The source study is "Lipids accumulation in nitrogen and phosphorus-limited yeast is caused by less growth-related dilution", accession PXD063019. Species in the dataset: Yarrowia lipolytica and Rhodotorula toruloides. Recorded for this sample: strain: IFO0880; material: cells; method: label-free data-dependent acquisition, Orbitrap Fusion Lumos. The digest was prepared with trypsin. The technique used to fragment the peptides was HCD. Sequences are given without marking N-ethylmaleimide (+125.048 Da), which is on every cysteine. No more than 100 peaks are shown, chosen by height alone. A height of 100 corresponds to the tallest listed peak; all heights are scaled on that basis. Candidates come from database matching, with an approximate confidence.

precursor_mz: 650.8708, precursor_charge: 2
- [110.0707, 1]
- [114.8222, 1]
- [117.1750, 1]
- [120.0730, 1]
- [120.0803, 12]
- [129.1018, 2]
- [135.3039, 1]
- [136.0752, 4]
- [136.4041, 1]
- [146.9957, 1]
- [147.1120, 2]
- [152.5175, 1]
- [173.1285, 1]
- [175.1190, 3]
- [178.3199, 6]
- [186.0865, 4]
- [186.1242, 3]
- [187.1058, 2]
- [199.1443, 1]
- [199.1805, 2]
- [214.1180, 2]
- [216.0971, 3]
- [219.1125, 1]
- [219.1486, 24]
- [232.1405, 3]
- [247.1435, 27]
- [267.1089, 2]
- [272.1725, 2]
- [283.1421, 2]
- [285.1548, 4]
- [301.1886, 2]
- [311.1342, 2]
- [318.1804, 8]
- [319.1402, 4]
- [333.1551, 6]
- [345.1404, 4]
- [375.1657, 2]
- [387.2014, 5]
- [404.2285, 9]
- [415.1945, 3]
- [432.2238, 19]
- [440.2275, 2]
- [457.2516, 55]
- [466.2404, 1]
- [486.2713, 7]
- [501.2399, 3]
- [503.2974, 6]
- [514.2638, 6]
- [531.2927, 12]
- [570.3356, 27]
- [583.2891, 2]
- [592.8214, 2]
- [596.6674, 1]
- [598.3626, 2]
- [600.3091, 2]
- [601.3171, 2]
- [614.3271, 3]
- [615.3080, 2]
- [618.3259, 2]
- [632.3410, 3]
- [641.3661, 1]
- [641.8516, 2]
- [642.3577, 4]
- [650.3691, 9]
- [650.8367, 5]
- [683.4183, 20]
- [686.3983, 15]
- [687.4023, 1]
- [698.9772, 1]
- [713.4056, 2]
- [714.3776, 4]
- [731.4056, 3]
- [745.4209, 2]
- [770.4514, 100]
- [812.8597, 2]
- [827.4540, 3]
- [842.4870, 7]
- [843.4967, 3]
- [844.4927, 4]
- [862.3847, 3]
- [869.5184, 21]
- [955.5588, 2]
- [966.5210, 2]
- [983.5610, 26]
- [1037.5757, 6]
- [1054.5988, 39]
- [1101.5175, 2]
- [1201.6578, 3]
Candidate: VFANVSLLPQGR
Estimated probability: 99%
Chemical formula: C59H97N17O16
Calculated mass: 1299.7299 Da
Matched intensity: 77%
Measured neutral mass: 1299.727 Da
Specificity: one end was not made by the enzyme
Stretches of unproven order: P9-Q10
Labelled peaks: y7 = 770.4514; y4 = 457.2516; y10 = 1054.5988; y5 = 570.3356; b2 = 247.1435; y9 = 983.5610; a2 = 219.1486; y8 = 869.5184; y6 = 683.4183; b4 = 432.2238; immonium F = 120.0803; b5 = 531.2927; a4 = 404.2285; b3 = 318.1804; a5 = 503.2974; internal-FAN = 333.1551; b5-NH3 = 514.2638; y10-NH3 = 1037.5757; prec-NH3++ = 642.3577; internal-ANV = 285.1548; b8 = 844.4927; internal-AN = 186.0865; b7-NH3 = 714.3776; b4-NH3 = 415.1945; b7 = 731.4056; y1 = 175.1190; y11 = 1201.6578; internal-NV-CO = 186.1242; y2 = 232.1405; internal-NV = 214.1180; b6 = 618.3259; internal-PQG = 283.1421; b6-H2O = 600.3091; y4-NH3 = 440.2275; internal-VS = 187.1058; y11-NH3++ = 592.8214; internal-FA = 219.1125